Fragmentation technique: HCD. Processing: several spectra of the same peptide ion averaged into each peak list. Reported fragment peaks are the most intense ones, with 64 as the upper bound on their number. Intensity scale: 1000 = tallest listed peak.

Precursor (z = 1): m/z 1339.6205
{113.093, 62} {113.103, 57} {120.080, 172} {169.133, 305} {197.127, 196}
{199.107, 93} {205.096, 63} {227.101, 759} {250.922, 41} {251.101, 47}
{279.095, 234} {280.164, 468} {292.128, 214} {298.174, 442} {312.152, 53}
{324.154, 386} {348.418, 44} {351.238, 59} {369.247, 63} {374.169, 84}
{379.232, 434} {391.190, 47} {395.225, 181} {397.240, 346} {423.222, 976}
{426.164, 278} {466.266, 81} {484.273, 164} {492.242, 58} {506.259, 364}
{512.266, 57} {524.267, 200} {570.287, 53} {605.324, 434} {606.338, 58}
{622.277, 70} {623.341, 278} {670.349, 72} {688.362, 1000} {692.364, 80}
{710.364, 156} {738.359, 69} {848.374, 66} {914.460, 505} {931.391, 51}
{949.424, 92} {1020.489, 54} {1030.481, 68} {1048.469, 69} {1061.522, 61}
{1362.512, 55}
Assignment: DYFPEPVTVSW
Chance of being right: 99%
Mods: none | Bonds covered: 7 of 10
Peak assignments: 120.080 = Imm-F | 205.096 = y1 | 251.101 = a2 | 279.095 = b2 | 280.164 = int(PVT-H2O) | 292.128 = y2 | 298.174 = int(PVT) | 324.154 = int(PEP) | 374.169 = int(FPE) | 391.190 = y3 | 397.240 = int(PVTV) | 423.222 = int(PEPV) | 426.164 = b3 | 484.273 = int(PVTVS) | 492.242 = y4 | 524.267 = int(PEPVT) | 623.341 = int(PEPVTV) | 670.349 = y6-H2O | 688.362 = y6 | 848.374 = b7 | 914.460 = y8 | 949.424 = b8 | 1030.481 = b9-H2O | 1061.522 = y9